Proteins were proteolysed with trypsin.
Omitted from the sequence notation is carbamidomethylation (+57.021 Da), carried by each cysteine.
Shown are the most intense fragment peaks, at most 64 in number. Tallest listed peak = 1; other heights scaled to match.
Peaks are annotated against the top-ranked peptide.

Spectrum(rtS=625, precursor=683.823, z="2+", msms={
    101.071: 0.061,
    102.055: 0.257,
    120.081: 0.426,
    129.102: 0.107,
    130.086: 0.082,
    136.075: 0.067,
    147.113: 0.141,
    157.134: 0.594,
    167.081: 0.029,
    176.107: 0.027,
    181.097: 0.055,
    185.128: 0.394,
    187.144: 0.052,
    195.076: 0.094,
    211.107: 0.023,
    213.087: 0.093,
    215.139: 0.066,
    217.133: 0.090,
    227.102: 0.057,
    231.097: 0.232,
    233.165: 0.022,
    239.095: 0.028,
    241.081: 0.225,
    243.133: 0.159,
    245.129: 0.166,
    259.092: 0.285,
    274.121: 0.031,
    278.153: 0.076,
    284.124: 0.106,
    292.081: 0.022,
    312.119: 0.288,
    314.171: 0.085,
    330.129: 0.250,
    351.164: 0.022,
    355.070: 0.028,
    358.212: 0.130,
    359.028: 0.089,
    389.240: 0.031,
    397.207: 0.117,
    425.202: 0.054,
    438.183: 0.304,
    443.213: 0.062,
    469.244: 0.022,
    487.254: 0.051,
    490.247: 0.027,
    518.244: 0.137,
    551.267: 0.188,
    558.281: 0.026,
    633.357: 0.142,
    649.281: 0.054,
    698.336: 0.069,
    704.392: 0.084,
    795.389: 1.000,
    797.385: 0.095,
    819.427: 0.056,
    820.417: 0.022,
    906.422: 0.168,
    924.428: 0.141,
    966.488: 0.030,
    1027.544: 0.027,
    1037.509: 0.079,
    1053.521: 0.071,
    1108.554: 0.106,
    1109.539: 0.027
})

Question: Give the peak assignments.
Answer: y1 at 147.11, y2 at 278.15, y3 at 438.18, y4 at 551.27, y5 at 698.34, y6 at 795.39, y7 at 924.43, y8 at 1037.51, y9 at 1108.55, b2 at 259.09, b3 at 330.13, b4 at 443.21, y1-H2O at 129.10, y1-NH3 at 130.09, y7-H2O at 906.42, b2-H2O at 241.08, b3-H2O at 312.12, b4-H2O at 425.20, a1 at 102.06, a2 at 231.10, int(AL-CO) at 157.13, int(AL) at 185.13, int(LE-CO) at 215.14, int(PF-CO) at 217.13, int(EP) at 227.10, int(LE) at 243.13, int(PF) at 245.13, int(LC) at 274.12, int(EAL) at 314.17, int(PFL) at 358.21, int(LEPF) at 487.25, int(PFLC) at 518.24, int(PFLCM) at 649.28, immonium F at 120.08

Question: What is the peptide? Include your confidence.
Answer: EEALEPFLCMK (confident, 99%)

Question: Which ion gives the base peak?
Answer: Identity of m/z 795.389: y6 - the last 6 residues (PFLCMK), charge 1+.

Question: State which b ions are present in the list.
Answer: b2, b3 and b4.